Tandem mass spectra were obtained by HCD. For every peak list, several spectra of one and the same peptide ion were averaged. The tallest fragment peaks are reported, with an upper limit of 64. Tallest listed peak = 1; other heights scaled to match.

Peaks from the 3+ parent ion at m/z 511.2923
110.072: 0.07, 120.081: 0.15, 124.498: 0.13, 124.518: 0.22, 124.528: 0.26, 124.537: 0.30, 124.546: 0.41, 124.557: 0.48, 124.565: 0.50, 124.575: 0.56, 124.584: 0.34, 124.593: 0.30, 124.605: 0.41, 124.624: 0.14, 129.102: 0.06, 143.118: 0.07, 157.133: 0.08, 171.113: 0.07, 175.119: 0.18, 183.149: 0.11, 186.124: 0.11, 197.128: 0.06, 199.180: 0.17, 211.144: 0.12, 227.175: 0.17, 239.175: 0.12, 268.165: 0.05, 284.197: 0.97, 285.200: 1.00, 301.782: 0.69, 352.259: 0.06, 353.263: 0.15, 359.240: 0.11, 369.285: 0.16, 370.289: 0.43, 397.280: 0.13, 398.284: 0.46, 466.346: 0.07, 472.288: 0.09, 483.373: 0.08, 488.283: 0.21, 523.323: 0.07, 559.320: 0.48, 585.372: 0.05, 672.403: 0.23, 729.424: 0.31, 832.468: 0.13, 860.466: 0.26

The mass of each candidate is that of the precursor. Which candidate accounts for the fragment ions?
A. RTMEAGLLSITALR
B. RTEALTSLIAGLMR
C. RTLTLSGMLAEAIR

The answer is C. The b and y ions that match come to 3 for A, 1 for B and 10 for C.

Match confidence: 99%
Interpreted peaks:
175.119,y1
359.240,y3
488.283,y4
559.320,y5
186.124,b3(2+)
472.288,b4
585.372,b5
672.403,b6
729.424,b7
860.466,b8
832.468,a8